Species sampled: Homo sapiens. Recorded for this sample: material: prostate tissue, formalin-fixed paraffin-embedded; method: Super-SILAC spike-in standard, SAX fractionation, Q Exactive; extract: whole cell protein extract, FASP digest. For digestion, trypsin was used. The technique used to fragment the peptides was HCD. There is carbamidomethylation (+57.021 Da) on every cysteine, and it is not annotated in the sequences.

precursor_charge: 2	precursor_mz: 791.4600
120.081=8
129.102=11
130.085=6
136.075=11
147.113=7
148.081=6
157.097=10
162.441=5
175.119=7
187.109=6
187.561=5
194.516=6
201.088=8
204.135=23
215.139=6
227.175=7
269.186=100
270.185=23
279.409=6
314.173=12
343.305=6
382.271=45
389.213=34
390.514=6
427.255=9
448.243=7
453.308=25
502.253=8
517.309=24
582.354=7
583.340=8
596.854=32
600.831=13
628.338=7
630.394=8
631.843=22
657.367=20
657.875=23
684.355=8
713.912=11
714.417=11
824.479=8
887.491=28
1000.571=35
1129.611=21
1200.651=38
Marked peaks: 129.102: y1-H2O, 130.085: y1-NH3, 147.113: y1, 187.109: y2-NH3, 201.088: AE internal, 204.135: y2, 227.175: LL internal, 269.186: b2, 314.173: LAE internal, 382.271: b3, 389.213: y4, 427.255: LLAE internal, 453.308: b4, 517.309: y5, 582.354: b5, 600.831: y11²⁺, 630.394: y6, 657.367: y12²⁺, 657.875: y12²⁺+i, 713.912: y13²⁺, 714.417: y13²⁺+i, 824.479: b7, 887.491: y8, 1000.571: y9, 1129.611: y10, 1200.651: y11
Top candidate: [Acetyl]-ILLAELEQLKGQGK, 0.99
Modified residues: acetylation on the N-terminus
Monoisotopic mass: 1580.9138 Da
Mass error: -5.3 ppm
Explained intensity: 73%
Bonds covered: 12 of 13
Protein: Vimentin (VIM, P08670)
Protein positions: 130-143
Precursor neutral mass: 1580.905 Da
Order taken from the database: G11-Q12